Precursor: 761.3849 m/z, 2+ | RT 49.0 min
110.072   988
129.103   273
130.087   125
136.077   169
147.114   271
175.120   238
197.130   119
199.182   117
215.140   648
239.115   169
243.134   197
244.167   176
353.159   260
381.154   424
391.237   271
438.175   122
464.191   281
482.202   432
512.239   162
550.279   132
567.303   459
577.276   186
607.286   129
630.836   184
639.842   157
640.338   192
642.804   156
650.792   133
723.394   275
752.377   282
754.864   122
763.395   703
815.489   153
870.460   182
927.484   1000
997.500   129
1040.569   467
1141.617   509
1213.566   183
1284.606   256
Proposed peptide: DGAHTIGFGVPSHAR
Reliability: very high
Lower-ranked matches: none in contention
Theoretical neutral mass: 1520.7484 Da; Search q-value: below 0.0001; Protein: Uncharacterized protein (CAALFM_C303210WA, Q5AEE8); Residues: 295-309; Taxon: Candida albicans; Residues whose order the peaks leave open: D1-A3, G9-V10, P11-A14
Interpreted peaks:
110.072   988 imm. H
129.103   273 ?
130.087   125 ?
136.077   169 ?
147.114   271 ?
175.120   238 y1+
197.130   119 int VP
199.182   117 ?
215.140   648 int TI
239.115   169 int HT
243.134   197 ?
244.167   176 ?
353.159   260 a4+
381.154   424 b4+
391.237   271 ?
438.175   122 ?
464.191   281 b5-H2O+
482.202   432 b5+
512.239   162 ?
550.279   132 y5-NH3+
567.303   459 y5+
577.276   186 b6-H2O+
607.286   129 ?
630.836   184 y12-H2O++
639.842   157 y12++
640.338   192 y12++ isotope
642.804   156 ?
650.792   133 ?
723.394   275 y7+
752.377   282 precursor-H2O++
754.864   122 ?
763.395   703 ?
815.489   153 ?
870.460   182 y8+
927.484   1000 y9+
997.500   129 ?
1040.569   467 y10+
1141.617   509 y11+
1213.566   183 ?
1284.606   256 ?

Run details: The material is from Candida albicans. Sample details: material: isolated mitochondria; extract: FASP trypsin digest. Proteolytic enzyme: trypsin. The peptide ions were fragmented by HCD; the mass spectrometer was LTQ Orbitrap Elite.